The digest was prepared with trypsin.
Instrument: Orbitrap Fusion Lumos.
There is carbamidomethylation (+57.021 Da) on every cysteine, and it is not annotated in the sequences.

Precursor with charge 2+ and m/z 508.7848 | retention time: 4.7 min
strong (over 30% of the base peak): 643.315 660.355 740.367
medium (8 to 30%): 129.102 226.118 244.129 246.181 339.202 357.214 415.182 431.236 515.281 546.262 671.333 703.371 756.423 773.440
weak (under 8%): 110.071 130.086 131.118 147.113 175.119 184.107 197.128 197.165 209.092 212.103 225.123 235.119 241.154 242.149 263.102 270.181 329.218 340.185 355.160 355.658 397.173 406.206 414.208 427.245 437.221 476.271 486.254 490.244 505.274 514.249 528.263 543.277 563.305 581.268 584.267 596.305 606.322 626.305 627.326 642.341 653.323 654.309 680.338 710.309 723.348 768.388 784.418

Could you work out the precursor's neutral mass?
1015.555 Da, obtained as 2 × (m/z − 1.00728).

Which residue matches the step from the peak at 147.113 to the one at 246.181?
Here the gap is 99.068, a match for valine (V) with its residue mass of 99.068.

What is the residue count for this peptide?
A total of 9 residues.

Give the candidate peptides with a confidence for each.
DKLPSTEVK - almost certain, 99%

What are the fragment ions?
660.355 = y6 | 129.102 = y1-H2O | 773.440 = y7 | 357.214 = b3 | 226.118 = b2-H2O | 244.129 = b2 | 246.181 = y2 | 339.202 = b3-H2O | 415.182 = int PSTE | 514.249 = int PSTEV | 147.113 = y1 | 563.305 = y5 | 340.185 = b3-NH3 | 329.218 = a3 | 476.271 = y4 | 642.341 = b6 | 130.086 = y1-NH3

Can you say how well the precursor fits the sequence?
Theoretical m/z 508.7848; mass error +0.1 ppm.

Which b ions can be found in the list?
b2, b3 and b6.

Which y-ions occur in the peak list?
y1, y2, y4, y5, y6 and y7.

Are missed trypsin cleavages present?
Count: 1. Location: after K2.